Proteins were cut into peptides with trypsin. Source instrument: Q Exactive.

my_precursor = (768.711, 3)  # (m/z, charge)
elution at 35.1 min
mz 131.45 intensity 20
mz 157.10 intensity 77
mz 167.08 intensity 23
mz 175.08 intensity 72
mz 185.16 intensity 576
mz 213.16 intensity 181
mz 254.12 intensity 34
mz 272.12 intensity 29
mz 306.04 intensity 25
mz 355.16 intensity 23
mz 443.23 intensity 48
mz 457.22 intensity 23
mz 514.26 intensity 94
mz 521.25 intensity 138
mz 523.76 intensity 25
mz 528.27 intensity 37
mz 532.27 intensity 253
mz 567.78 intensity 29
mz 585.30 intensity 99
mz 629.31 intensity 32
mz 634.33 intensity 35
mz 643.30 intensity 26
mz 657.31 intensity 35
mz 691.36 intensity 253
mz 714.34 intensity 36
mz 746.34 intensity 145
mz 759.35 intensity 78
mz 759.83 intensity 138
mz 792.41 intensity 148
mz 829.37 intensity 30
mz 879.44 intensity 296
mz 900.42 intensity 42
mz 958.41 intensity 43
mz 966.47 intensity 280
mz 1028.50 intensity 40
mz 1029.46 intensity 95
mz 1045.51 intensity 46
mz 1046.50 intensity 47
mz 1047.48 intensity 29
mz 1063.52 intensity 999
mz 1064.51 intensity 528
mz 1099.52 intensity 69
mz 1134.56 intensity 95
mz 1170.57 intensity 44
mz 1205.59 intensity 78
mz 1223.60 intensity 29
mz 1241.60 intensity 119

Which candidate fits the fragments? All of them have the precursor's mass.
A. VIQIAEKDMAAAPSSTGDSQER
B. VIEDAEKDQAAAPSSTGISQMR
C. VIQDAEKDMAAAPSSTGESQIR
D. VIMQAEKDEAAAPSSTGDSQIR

Candidate B, VIEDAEKDQAAAPSSTGISQMR. For the b and y ions, the match counts are 2 for A, 20 for B, 3 for C and 3 for D.

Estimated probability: 0.99
Annotation: y4+ 521.25; y5+ 634.33; y6+ 691.36; y7+ 792.41; y8+ 879.44; y9+ 966.47; y10+ 1063.52; y10++ 532.27; y11+ 1134.56; y11++ 567.78; y12+ 1205.59; y20++ 1046.50; b2+ 213.16; b5+ 528.27; b6+ 657.31; b8+ 900.42; b9+ 1028.50; b10+ 1099.52; b11+ 1170.57; b12+ 1241.60; y10-H2O+ 1045.51; y10-NH3++ 523.76; b12-H2O+ 1223.60; int PSS-H2O 254.12; int PSS 272.12; int KDQA 443.23